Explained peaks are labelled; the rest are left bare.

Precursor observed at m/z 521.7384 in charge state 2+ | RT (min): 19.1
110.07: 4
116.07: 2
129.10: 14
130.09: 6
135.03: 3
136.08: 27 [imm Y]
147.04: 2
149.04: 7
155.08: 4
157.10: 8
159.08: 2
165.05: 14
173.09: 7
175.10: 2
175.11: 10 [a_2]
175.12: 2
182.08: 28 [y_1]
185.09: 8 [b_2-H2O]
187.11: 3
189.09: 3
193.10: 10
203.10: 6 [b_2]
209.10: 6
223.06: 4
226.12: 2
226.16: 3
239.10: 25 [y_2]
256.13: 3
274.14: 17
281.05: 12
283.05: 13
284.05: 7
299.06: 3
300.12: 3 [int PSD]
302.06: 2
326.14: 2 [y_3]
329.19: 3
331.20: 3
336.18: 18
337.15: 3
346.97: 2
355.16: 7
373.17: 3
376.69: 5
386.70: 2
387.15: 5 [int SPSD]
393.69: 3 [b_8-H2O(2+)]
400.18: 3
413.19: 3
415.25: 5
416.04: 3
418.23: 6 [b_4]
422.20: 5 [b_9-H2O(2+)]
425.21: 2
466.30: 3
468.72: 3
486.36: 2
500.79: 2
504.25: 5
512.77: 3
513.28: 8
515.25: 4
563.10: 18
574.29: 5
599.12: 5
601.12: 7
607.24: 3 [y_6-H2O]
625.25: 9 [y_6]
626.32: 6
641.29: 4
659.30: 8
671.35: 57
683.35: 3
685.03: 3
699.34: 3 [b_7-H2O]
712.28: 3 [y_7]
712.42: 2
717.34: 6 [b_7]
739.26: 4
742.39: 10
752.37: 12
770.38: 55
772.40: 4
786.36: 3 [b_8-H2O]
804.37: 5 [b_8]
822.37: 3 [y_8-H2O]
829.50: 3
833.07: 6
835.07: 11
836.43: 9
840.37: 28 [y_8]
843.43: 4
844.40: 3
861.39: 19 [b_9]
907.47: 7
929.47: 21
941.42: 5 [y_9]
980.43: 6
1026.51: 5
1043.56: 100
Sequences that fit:
1) TTKSPSDSGY: 99%
Modified residues: none | Monoisotopic mass: 1041.4615 Da | Precursor mass error: +0.7 ppm | Bonds covered: 7 of 9 | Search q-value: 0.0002 | Taxon: Homo sapiens | Measured neutral mass: 1041.462 Da

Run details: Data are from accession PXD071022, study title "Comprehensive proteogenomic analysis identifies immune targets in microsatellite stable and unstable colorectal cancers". Sample origin: Homo sapiens. Conditions of this sample: material: primary tumor tissue (colon); clinical group: colorectal adenocarcinoma; extract: HLA class I peptides (W6/32 immunoprecipitation). The analysis was done without digesting the sample with a protease. The data come from Orbitrap Ascend.